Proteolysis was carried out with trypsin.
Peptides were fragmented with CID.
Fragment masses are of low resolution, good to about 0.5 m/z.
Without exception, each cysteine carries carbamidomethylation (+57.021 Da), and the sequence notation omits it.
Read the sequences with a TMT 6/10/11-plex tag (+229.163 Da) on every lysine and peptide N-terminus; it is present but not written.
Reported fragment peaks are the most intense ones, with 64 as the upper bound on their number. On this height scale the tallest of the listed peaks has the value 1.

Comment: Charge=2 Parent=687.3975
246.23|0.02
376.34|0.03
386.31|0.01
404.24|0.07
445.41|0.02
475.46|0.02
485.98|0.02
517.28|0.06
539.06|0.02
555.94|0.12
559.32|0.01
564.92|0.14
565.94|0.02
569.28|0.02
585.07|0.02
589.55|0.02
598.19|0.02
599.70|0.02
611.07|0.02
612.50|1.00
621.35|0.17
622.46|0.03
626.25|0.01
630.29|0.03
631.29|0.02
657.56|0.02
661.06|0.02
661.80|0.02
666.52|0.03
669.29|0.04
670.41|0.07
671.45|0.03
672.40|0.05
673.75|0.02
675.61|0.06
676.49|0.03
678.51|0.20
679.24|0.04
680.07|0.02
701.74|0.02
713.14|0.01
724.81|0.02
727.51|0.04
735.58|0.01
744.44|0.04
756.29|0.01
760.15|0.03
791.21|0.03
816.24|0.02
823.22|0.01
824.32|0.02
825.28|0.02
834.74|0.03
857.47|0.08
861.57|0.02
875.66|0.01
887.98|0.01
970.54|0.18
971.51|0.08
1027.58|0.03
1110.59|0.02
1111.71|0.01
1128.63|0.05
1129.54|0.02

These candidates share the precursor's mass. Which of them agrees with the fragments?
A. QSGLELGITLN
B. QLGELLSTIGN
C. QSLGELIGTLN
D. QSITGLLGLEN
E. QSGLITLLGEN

Selected: C, QSLGELIGTLN. Matches among the b and y ions: 8 for A, 3 for B, 11 for C, 2 for D and 1 for E.

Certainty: 99%
Fragment matches:
404.24: y4
517.28: y5
630.29: y6
678.51: parent-H2O(2+)
744.44: b5
857.47: b6
970.54: b7
971.51: b7 isotope
1027.58: b8
1110.59: b9-H2O
1111.71: b9-H2O isotope
1128.63: b9
1129.54: b9 isotope